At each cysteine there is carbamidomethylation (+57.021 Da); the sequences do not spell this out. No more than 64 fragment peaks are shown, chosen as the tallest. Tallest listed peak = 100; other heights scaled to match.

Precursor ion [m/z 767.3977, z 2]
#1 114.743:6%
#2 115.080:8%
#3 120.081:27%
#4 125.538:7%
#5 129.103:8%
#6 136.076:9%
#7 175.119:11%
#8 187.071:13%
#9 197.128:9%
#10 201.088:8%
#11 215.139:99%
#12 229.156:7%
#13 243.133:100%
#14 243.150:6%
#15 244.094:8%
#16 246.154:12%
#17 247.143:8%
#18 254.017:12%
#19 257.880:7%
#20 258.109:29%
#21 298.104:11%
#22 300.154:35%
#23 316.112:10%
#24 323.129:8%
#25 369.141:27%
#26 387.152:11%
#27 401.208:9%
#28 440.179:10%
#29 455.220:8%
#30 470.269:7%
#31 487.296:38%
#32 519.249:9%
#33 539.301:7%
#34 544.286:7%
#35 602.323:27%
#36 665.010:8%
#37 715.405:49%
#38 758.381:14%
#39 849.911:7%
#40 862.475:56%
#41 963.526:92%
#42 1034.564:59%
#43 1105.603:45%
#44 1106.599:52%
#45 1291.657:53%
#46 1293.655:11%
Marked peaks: 120.08 (Imm-F) | 175.12 (y(1)) | 187.07 (internal EG) | 201.09 (internal EA) | 215.14 (a(2)) | 243.13 (b(2)) | 244.09 (internal DQ) | 246.15 (y(2)) | 258.11 (internal GEA) | 298.10 (internal EGE-H2O) | 300.15 (b(3)) | 316.11 (internal EGE) | 387.15 (internal EGEA) | 470.27 (y(4)-NH3) | 487.30 (y(4)) | 602.32 (y(5)) | 715.41 (y(6)) | 758.38 (precursor-H2O++) | 862.48 (y(7)) | 963.53 (y(8)) | 1034.56 (y(9)) | 1105.60 (y(10)) | 1106.60 (y(10) isotope) | 1291.66 (y(12))
Interpretation: IEGEAATFLDQIAR (99%)
Share of listed intensity explained: 82%
Bonds covered: 11 of 13
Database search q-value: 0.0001
Residues whose order the peaks leave open: I1-E2, Q11-I12

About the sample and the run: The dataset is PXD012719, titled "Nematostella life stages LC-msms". The sample was taken from Nematostella vectensis. Proteolysis was carried out with trypsin. The instrument in this experiment was Q Exactive; ions were fragmented by HCD.